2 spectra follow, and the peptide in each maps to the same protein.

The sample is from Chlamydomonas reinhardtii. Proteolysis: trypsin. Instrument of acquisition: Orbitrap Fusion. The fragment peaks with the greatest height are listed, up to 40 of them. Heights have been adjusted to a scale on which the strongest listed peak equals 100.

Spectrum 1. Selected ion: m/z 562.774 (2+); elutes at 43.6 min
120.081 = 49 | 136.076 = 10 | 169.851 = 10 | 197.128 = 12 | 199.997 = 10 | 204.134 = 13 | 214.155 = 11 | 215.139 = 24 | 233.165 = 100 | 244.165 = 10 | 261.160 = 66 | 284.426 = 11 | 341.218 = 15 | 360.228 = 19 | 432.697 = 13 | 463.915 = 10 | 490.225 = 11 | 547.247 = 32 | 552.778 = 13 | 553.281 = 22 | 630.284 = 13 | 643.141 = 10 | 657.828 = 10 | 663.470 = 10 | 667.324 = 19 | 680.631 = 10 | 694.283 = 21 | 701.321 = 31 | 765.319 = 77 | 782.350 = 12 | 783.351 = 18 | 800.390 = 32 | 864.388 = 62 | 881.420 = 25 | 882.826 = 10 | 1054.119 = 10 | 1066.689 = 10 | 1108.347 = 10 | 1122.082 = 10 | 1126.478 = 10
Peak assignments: {"y2 +GK": 204.13, "y5 +GND": 490.23, "y6 +G": 547.25, "y7 +M(ox)": 694.28, "y8 +A": 765.32, "y9 +V": 864.39, "y9++": 432.70, "b2 +FL": 261.16, "b3 +V": 360.23, "y7-CH4SO": 630.28, "y8-CH4SO": 701.32, "y9-CH4SO": 800.39, "a2": 233.17, "immonium F": 120.08}
Candidate sequences: {"FLVAM(ox)GGNDGK": 0.99}

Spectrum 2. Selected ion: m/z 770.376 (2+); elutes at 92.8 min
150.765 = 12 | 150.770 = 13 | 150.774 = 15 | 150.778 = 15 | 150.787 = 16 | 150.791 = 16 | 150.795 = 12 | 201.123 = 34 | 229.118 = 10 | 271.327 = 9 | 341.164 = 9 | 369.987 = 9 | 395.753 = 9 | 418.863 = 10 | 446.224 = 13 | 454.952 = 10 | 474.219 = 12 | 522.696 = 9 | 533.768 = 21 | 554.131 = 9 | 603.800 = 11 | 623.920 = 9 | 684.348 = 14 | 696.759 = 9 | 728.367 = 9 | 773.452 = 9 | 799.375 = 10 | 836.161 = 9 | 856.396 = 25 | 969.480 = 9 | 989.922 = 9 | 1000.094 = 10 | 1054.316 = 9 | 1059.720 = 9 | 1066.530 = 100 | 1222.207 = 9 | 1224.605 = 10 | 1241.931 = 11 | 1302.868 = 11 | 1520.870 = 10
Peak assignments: {"y7": 799.38, "y9 +LG": 969.48, "y10 +P": 1066.53, "y10++": 533.77, "y12 +GT": 1224.61, "b2 +DI": 229.12, "b5 +SGT": 474.22, "b7 +PL": 684.35, "b9 +GD": 856.40, "y12-H2O++": 603.80, "a2": 201.12, "a5": 446.22}
Candidate sequences: {"DISGTPLGDAYGFAR": 0.99}

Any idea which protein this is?
Serine/threonine-protein phosphatase (CHLRE_01g050850v5, A0A2K3E839).

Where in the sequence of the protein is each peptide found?
FLVAMGGNDGK (174-184), DISGTPLGDAYGFAR (235-249).

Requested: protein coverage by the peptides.
Residues covered: 26; residues in the protein: 890; coverage: 3%.